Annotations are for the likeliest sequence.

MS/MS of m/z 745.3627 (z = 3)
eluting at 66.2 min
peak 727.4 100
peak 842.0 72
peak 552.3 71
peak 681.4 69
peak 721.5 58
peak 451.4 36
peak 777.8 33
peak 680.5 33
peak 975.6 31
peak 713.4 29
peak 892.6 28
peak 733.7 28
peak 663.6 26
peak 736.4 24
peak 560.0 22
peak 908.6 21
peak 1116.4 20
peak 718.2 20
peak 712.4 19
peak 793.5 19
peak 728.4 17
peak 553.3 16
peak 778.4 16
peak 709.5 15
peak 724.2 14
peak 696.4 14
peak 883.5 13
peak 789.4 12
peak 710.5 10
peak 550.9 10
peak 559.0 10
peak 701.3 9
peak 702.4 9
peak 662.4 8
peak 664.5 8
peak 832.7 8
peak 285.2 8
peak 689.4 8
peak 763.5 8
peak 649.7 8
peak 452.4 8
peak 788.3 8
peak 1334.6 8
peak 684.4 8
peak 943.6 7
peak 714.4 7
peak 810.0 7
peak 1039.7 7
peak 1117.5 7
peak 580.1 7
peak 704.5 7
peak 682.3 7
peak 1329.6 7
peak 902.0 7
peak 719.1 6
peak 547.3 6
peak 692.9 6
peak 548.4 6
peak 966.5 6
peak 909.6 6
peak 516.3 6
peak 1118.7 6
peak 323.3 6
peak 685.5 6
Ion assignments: 285.2 b2, 451.4 y1, 452.4 y1+i, 547.3 b4, 552.3 y2, 553.3 y2+i, 559.0 b9²⁺, 560.0 y7²⁺, 662.4 y3-H2O, 663.6 b11²⁺, 680.5 y3, 696.4 y15³⁺, 712.4 b12-H2O²⁺, 721.5 b12²⁺, 727.4 y10-H2O²⁺, 736.4 y10²⁺, 777.8 b13²⁺, 793.5 y4, 842.0 b14²⁺, 883.5 b15-H2O²⁺, 892.6 b15²⁺, 902.0 y13²⁺, 908.6 y5, 909.6 y5+i, 966.5 y14-H2O²⁺, 975.6 y14²⁺, 1116.4 b9, 1117.5 b9+i
Putative IDs:
- FHM[Oxidation]DSETHDPIDLQTK[TMTpro] (prob. 99%)
Mods: oxidation on M3 and a TMTpro tag on K16 | Precursor error: +0.8 ppm | Share of listed intensity explained: 63% | Bond coverage: 11 of 15 | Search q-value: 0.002 | Protein: Exosome complex exonuclease RRP44 (DIS3, Q9Y2L1) | Position in protein: 639-654 | Species: Homo sapiens | Observed mass: 2233.066 Da | Residues the ladder does not order: S5-E6, T7-D9, P10-I11

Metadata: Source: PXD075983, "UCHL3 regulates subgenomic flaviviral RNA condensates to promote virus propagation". Organism of origin: Homo sapiens. Sample details: strain: HEK293; material: streptavidin pulldown of cell lysate; extract: biotinylated proteins (BASU proximity labelling, streptavidin enrichment); mixed conditions: ZIKV sfRNA-BoxB or control RNA motif, Zika virus or mock infection. The proteins underwent trypsin digestion. MS instrument: Q Exactive HF | fragmentation: CID. Fragment tolerance: 0.5 m/z.